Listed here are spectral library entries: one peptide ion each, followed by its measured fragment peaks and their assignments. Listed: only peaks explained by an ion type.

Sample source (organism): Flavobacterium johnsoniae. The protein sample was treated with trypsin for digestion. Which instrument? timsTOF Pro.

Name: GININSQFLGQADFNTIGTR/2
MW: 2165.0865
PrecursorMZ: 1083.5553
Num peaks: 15
285.156 45 b3
333.190 78 y3
446.268 28 y4
661.368 28 y6
710.337 42 b7-NH3
727.364 37 b7
856.432 22 b8-H2O
923.466 53 y8
987.518 23 b9
994.494 29 y9
1044.548 27 b10
1122.552 20 y10
1179.569 63 y11
1995.997 91 y18
2166.096 999 p
Conf.: firm, 99%

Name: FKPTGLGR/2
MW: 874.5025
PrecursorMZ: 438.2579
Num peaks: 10
276.172 23 b2
300.675 18 y6++
385.220 12 y4-NH3
402.250 47 y4
474.267 18 b4
503.290 153 y5
531.288 12 b5
582.336 38 y6-H2O
583.319 48 y6-NH3
600.346 999 y6
Conf.: good, 95%